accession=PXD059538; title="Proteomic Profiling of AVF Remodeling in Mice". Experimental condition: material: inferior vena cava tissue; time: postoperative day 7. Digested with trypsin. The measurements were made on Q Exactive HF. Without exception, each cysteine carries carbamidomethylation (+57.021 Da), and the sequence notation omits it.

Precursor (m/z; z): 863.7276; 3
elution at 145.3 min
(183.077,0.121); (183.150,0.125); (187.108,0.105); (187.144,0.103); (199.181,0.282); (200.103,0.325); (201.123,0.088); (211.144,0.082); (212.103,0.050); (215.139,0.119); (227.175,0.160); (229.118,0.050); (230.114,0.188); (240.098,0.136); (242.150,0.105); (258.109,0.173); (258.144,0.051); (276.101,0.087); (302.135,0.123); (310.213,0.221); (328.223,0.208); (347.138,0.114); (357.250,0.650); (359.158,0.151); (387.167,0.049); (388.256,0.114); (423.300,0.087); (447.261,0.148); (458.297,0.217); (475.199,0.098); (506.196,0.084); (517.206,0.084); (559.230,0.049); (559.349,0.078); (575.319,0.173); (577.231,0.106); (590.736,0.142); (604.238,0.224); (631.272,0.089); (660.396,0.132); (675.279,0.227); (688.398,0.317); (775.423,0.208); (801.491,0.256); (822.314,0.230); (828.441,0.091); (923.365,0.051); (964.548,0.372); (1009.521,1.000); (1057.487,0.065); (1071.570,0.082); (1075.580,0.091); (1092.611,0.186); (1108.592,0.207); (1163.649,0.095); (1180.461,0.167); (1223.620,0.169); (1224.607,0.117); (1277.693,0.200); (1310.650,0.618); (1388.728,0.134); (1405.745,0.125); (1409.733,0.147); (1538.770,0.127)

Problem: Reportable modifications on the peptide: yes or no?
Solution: Yes, this peptide carries oxidation on M3 and oxidation on M7.

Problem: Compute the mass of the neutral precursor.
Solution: Taking the proton mass 1.00728 off the m/z and then multiplying by 3 gives 2588.161 Da.

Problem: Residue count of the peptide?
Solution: Its length is 23 residues.

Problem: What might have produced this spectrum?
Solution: AQM[Oxidation]QEAM[Oxidation]TQEVSDVFSDTTTPIK
Reliability: 99%

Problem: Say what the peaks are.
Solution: 183.077 (b2-NH3), 183.150 (internal PI-CO), 187.108 (internal VS), 200.103 (b2), 201.123 (internal EV-CO), 211.144 (internal PI), 212.103 (internal TQ-H2O), 229.118 (internal EV), 230.114 (internal TQ), 240.098 (internal QE-H2O), 258.109 (internal QE), 276.101 (internal QM[Oxidation]), 302.135 (internal VSD), 347.138 (b3), 357.250 (y3), 359.158 (internal TQE), 458.297 (y4), 475.199 (b4), 506.196 (internal M[Oxidation]TQE), 559.349 (y5), 604.238 (b5), 660.396 (y6), 675.279 (b6), 775.423 (y7), 822.314 (b7), 923.365 (b8), 1009.521 (y9), 1108.592 (y10), 1180.461 (b10), 1223.620 (y11), 1310.650 (y12), 1409.733 (y13), 1538.770 (y14)
Another precursor seems to contribute: IITITGTQDQIQNAQYLLQNSVK [z=3] - 227.175 (b2), 328.223 (b3), 447.261 (y4), 575.319 (y5), 688.398 (y6), 801.491 (y7), 964.548 (y8), 1071.570 (b10), 1092.611 (y9), 1163.649 (y10), 1277.693 (y11), 1405.745 (y12)